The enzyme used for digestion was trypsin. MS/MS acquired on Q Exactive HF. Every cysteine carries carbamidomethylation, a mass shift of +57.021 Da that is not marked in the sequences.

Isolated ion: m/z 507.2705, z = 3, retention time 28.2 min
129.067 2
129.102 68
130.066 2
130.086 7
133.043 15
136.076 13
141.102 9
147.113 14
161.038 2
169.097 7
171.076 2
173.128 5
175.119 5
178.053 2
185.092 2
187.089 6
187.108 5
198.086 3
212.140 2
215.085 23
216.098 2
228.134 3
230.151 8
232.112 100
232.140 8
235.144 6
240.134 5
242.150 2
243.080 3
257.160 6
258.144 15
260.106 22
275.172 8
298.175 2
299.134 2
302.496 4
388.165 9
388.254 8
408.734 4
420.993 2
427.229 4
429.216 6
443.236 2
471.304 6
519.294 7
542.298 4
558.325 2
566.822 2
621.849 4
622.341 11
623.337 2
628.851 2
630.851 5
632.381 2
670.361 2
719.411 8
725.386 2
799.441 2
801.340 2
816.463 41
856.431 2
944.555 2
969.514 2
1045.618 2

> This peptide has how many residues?
Length: 13 residues.

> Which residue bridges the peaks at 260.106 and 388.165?
A gap of 128.059 fits glutamine (Q), residue mass 128.059.

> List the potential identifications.
* CVQSTKPSLMIQK - very high, 99%

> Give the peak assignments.
232.112 a2; 129.102 y1-H2O; 816.463 y7; 260.106 b2; 133.043 a1; 258.144 y2-NH3; 147.113 y1; 622.341 y11-NH3^2+; 388.165 b3; 719.411 y6; 275.172 y2; 230.151 int(TK); 388.254 y3; 519.294 y4; 130.086 y1-NH3; 429.216 int(PSLM); 257.160 y2-H2O; 630.851 y11^2+; 408.734 y7^2+; 621.849 y11-H2O^2+; 542.298 int(PSLMI); 198.086 int(QS-H2O); 228.134 int(VQ); 632.381 y5; 242.150 int(IQ); 670.361 int(PSLMIQ); 944.555 y8; 799.441 y7-NH3; 566.822 y10^2+; 298.175 int(PSL); 185.092 int(PS); 212.140 int(TK-H2O); 216.098 int(QS)

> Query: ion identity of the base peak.
m/z 232.112 is identified as a2, representing the first 2 residues (CV), charge 1+, minus CO.

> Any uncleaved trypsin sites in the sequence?
None were missed.

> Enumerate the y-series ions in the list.
y1, y2, y3, y4, y5, y6, y7, y8, y10 and y11.

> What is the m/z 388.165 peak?
The peak at m/z 388.165 comes from b3, that is, the first 3 residues (CVQ), charge 1+.